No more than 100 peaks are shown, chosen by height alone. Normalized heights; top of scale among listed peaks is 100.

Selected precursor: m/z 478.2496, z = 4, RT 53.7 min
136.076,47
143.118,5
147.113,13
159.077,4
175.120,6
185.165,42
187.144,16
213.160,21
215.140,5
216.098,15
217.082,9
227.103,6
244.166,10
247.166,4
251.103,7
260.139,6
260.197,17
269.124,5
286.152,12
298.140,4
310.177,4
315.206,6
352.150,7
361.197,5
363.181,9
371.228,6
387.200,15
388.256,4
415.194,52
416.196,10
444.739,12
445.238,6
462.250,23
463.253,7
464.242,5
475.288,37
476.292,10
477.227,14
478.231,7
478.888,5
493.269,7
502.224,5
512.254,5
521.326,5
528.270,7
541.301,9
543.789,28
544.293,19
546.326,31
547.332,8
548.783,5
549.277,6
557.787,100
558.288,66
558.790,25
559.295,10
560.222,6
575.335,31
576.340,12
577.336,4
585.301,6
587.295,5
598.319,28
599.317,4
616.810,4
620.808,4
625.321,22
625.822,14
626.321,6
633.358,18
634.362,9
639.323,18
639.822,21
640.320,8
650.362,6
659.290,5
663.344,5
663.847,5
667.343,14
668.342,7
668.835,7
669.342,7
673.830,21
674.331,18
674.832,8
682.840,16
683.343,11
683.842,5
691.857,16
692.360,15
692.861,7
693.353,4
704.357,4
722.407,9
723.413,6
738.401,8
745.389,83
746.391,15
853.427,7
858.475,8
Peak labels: {"136.08": "Y immonium", "147.11": "y(1)", "159.08": "internal SA", "216.10": "internal SQ", "227.10": "internal PE", "251.10": "internal YS", "260.20": "y(2)", "269.12": "b(2)-NH3", "286.15": "b(2)", "361.20": "internal GFR", "371.23": "y(3)-NH3", "387.20": "a(3)", "388.26": "y(3)", "415.19": "b(3)", "416.20": "b(3)+i", "444.74": "b(7)^2", "445.24": "b(7)^2+i", "475.29": "y(4)", "476.29": "y(4)+i", "493.27": "b(8)^2", "546.33": "y(5)", "547.33": "y(5)+i", "548.78": "b(9)-H2O^2", "549.28": "b(9)-NH3^2", "557.79": "b(9)^2", "558.29": "b(9)^2+i", "558.79": "b(9)^2+2i", "559.30": "b(9)^2+3i", "585.30": "b(5)", "633.36": "y(6)", "634.36": "y(6)+i", "639.32": "b(10)^2", "639.82": "b(10)^2+i", "640.32": "b(10)^2+2i", "663.34": "y(11)^2", "663.85": "y(11)^2+i", "673.83": "b(11)-H2O^2", "674.33": "b(11)-H2O^2+i", "674.83": "b(11)-H2O^2+2i", "682.84": "b(11)^2", "683.34": "b(11)^2+i", "683.84": "b(11)^2+2i", "691.86": "y(12)^2", "692.36": "y(12)^2+i", "692.86": "y(12)^2+2i"}
ID: REELGFRPEYSASQLK
Reliability: 0.99
Modifications: none
Molecular formula: C84H132N24O27
Calculated monoisotopic mass: 1908.9694 Da
Precursor error: -0.0 ppm
Matched intensity: 54%
Cleavages seen: 13 of 15
Protein: Poly [ADP-ribose] polymerase 1 (PARP1, P09874)
Species: Homo sapiens
Stretches of unproven order: R1-E2, F6-R7

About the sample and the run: The sample material stems from Homo sapiens. Experimental condition: method: label-free. The experiment used HCD for fragmentation.